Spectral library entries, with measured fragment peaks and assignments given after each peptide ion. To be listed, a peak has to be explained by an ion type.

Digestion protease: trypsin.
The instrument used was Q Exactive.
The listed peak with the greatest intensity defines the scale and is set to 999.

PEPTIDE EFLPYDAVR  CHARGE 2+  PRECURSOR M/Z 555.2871
102.056 51 a1
112.087 15 immonium R-NH3
120.081 332 immonium F
136.076 111 immonium Y
143.118 27 int. AV-CO
159.077 21 int. DA-CO
171.113 23 int. AV
175.120 224 y1
187.072 22 int. DA
211.145 13 int. LP
233.129 170 int. PY-CO
249.124 650 a2
257.162 29 y2-NH3
259.109 100 b2-H2O
261.124 73 int. PY
274.188 17 y2
277.120 191 b2
279.099 11 int. YD
328.200 14 y3-NH3
345.226 303 y3
350.136 35 int. YDA
376.151 142 int. PYD
443.223 30 y4-NH3
447.188 100 int. PYDA
460.253 159 y4
623.315 251 y5
702.356 12 y6-H2O
703.347 59 y6-NH3
720.369 999 y6
833.449 113 y7
Reliability: secure

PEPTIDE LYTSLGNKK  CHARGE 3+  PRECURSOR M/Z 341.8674
129.103 293 y1-H2O
130.087 63 y1-NH3
136.076 999 immonium Y
147.113 69 y1
161.092 65 int. TS-CO
171.077 18 int. TS-H2O
173.129 76 int. SL-CO
189.088 34 int. TS
201.124 25 int. SL
240.135 13 int. SLG-H2O
243.146 21 int. NK
249.160 64 a2
257.199 13 y2-H2O
258.146 20 int. SLG
275.208 47 y2
277.155 13 b2
389.250 36 y3
428.263 17 y4-H2O
446.273 260 y4
559.359 69 y5
646.390 138 y6
747.434 46 y7
Reliability: secure